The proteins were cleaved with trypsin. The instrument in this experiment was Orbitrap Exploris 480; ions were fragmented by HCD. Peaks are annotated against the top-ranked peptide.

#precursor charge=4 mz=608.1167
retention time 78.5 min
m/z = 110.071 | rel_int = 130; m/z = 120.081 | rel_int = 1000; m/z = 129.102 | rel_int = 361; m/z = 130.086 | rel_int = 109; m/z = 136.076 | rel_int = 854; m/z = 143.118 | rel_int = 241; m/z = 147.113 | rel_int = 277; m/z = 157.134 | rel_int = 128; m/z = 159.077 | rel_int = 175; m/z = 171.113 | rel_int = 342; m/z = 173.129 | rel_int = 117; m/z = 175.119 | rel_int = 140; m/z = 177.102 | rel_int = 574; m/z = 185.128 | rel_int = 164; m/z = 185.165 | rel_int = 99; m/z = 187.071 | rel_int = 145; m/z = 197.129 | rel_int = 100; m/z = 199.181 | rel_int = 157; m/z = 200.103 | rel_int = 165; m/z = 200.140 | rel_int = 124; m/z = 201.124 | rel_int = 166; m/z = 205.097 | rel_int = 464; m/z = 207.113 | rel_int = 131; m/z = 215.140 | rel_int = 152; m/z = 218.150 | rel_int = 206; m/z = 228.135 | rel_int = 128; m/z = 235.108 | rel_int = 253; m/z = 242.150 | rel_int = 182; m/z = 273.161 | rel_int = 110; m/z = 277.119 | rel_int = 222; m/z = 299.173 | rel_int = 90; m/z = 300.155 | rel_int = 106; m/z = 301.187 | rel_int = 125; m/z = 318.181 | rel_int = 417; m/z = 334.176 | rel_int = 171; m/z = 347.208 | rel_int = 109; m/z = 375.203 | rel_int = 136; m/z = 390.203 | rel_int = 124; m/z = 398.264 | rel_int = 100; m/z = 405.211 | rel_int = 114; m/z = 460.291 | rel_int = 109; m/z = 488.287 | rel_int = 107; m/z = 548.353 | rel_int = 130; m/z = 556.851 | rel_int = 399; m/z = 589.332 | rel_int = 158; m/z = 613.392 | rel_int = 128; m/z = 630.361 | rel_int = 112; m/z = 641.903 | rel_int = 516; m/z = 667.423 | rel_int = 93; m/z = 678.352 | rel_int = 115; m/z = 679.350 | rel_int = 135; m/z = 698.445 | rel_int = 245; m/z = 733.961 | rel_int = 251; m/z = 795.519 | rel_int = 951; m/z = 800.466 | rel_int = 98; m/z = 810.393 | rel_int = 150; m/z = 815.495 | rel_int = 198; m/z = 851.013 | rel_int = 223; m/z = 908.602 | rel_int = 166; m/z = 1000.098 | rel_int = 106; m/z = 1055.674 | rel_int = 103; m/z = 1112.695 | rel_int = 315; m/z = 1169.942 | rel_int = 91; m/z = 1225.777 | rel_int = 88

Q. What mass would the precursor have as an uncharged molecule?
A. The calculation (m/z − 1.00728) × 4 returns 2428.438 Da.

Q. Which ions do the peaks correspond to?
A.
  120.081 F immonium
  795.519 y7
  136.076 Y immonium
  177.102 a2
  641.903 y12^2
  205.097 b2
  318.181 b3
  556.851 y10^2
  129.102 y1-H2O
  171.113 internal LG
  1112.695 y10
  147.113 y1
  235.108 internal AY
  733.961 y14^2
  698.445 y13^2
  143.118 internal LG-CO
  851.013 y16^2
  815.495 y15^2
  242.150 internal LGA
  334.176 internal VAY
  908.602 y8
  200.103 internal GAA
  185.128 internal AL
  375.203 internal GIGF
  207.113 internal AY-CO
  613.392 y11^2
  157.134 internal AL-CO
  228.135 internal GIG
  301.187 y3
  405.211 internal AVAY
  630.361 b7
  460.291 a5
  130.086 y1-NH3
  488.287 b5
  1000.098 y20^2
  1055.674 y9
  398.264 y7^2
  800.466 b9
  299.173 internal GAAV
  1225.777 y11

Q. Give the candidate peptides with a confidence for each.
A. GFLLGAAVAYALGIGFIPIRKPGK (0.99)

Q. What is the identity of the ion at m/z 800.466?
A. The peak at m/z 800.466 is assigned to b9, which represents the first 9 residues (GFLLGAAVA), charge 1+.